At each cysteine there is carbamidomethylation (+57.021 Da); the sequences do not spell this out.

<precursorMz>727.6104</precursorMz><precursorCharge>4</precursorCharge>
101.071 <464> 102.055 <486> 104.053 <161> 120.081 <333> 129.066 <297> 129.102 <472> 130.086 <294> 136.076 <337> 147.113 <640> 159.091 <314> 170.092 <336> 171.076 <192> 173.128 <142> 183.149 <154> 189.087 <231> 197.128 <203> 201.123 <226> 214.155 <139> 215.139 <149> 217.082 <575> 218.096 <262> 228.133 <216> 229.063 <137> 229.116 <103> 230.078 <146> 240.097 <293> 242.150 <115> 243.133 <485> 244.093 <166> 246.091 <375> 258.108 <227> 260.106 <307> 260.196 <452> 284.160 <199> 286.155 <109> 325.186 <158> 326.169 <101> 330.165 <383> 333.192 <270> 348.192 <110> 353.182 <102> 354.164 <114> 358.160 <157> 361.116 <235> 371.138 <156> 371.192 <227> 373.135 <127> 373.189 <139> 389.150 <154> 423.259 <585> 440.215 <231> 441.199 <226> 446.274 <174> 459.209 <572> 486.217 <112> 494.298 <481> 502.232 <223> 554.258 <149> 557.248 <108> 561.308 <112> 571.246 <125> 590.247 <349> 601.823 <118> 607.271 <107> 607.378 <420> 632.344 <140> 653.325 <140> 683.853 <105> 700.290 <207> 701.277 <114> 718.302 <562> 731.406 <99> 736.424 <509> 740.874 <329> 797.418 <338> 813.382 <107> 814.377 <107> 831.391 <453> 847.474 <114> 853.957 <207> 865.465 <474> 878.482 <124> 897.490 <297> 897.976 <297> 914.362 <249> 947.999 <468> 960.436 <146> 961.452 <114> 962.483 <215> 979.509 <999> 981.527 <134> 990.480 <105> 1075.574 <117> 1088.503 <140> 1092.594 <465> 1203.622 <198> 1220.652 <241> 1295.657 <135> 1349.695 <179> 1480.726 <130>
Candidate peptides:
  NMDPLNDNVTSLLNASSDKFVADLWK 0.99
Mods: none
Formula: C127H199N33O43S
Calculated mass: 2906.4120 Da
Precursor mass error: +0.2 ppm
Matched intensity: 30%
Bonds covered: 18 of 25
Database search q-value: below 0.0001
Protein: Myosin-11 (Myh11, O08638)
Precursor neutral mass: 2906.412 Da
Order not fixed by the main ion series: N1-M2, P4-L5, N6-N8, S16-K19
Annotation: 147.113 (y1); 129.102 (y1-H2O); 947.999 (y17 2+); 246.091 (b2); 797.418 (y14 2+); 120.081 (imm(F)); 740.874 (y13 2+); 159.091 (imm(W)); 897.490 (y16 2+); 130.086 (y1-NH3); 333.192 (y2); 218.096 (a2); 914.362 (b8); 361.116 (b3); 440.215 (int DPLN); 853.957 (y15 2+); 1349.695 (y12-NH3); 446.274 (y3); 104.053 (imm(M)); 325.186 (int PLN); 554.258 (int PLNDN); 653.325 (int PLNDNV); 632.344 (y5); 229.063 (b2-NH3); 1295.657 (y11); 1480.726 (y13); 571.246 (b5); 878.482 (y7); 561.308 (y4); 683.853 (y12 2+); 326.169 (int DPL); 731.406 (y6)
Likely interfering peptide: TDLEMQIEQLNEELAYLK (3+, m/z 727.37): 217.082 (b2); 260.196 (y2); 330.165 (b3); 423.259 (y3); 459.209 (b4); 494.298 (y4); 590.247 (b5); 607.378 (y5); 718.302 (b6); 736.424 (y6); 831.391 (b7); 865.465 (y7); 960.436 (b8); 979.509 (y8); 1092.594 (y9); 1220.652 (y10)

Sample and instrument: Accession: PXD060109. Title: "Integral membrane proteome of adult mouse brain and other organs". The specimen is from Mus musculus. The sample: genotype: wild type; material: bladder; extract: integral membrane fraction (carbonate-extracted); time: adult. Enzyme: trypsin.